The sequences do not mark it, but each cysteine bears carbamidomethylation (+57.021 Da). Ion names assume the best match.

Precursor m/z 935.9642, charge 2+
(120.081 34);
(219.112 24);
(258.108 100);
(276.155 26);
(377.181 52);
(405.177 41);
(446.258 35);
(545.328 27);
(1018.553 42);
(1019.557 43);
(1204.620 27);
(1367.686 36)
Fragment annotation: 120.081 [F immonium] | 219.112 [internal AF] | 258.108 [b3] | 276.155 [y2] | 377.181 [a4] | 405.177 [b4] | 446.258 [y4] | 545.328 [y5] | 1018.553 [y9] | 1019.557 [y9+i] | 1204.620 [y11] | 1367.686 [y12]
Possible sequences:
* ADAFVYDAPYNVVAVEK - 99%
Elemental formula: C87H127N19O27; Intensity explained: 100%; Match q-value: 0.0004; Measured neutral mass: 1869.914 Da; Residues the ladder does not order: A1-A3, D7-A8, P9-V12, A14-V15, E16-K17

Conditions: The sample: material: biological traces on historical clothing; extract: SDS-PAGE single band, trypsin digest. The protein sample was treated with trypsin for digestion. Mass spectrometer used: Orbitrap Astral.